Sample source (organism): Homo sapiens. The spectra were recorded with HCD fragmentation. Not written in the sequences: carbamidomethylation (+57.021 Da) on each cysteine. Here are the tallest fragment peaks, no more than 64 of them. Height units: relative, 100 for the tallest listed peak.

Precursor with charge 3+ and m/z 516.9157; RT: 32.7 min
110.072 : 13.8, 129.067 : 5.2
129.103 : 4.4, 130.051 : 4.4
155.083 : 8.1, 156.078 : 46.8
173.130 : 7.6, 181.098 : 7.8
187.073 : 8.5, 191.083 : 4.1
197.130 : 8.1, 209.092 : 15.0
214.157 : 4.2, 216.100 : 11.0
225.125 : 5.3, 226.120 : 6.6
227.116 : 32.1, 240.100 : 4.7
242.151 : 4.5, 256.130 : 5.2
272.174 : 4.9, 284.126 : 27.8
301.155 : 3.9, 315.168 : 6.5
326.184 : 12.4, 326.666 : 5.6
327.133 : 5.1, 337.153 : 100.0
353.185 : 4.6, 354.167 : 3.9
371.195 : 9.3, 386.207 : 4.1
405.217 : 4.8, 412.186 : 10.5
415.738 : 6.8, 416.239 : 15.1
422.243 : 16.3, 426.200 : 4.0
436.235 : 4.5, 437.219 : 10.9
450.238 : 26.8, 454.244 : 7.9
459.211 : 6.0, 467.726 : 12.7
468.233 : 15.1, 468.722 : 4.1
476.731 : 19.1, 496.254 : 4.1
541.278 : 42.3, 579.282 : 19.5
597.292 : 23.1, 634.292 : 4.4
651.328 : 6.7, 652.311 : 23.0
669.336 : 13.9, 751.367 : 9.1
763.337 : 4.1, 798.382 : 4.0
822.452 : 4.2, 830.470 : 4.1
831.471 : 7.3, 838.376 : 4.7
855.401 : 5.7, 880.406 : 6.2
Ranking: {"EPQLEPGEQSQVAH": 0.99}
Mods: none | Chemical formula: C65H101N19O25 | Protein: Tumor necrosis factor receptor superfamily member 3 (LTBR, P36941) | Protein positions: 330-343
Fragment ions: 337.153: b3-H2O | 156.078: y1 | 541.278: y5 | 227.116: y2 | 284.126: internal EPG | 450.238: b4-H2O | 597.292: b5 | 652.311: y6-NH3 | 579.282: b5-H2O | 476.731: y9²⁺ | 209.092: b2-H2O | 669.336: y6 | 110.072: Imm-H | 467.726: y9-H2O²⁺ | 326.184: y3 | 216.100: internal QS | 437.219: y4-NH3 | 412.186: internal PGEQ | 371.195: internal QLE | 751.367: b7 | 187.073: internal GE | 155.083: internal PG | 454.244: y4 | 651.328: y6-H2O | 226.120: internal PQ | 315.168: internal SQV | 880.406: b8 | 855.401: y8 | 838.376: y8-NH3 | 353.185: internal QLE-H2O | 242.151: internal QL | 436.235: y4-H2O | 214.157: internal QL-CO | 386.207: internal SQVA | 798.382: y7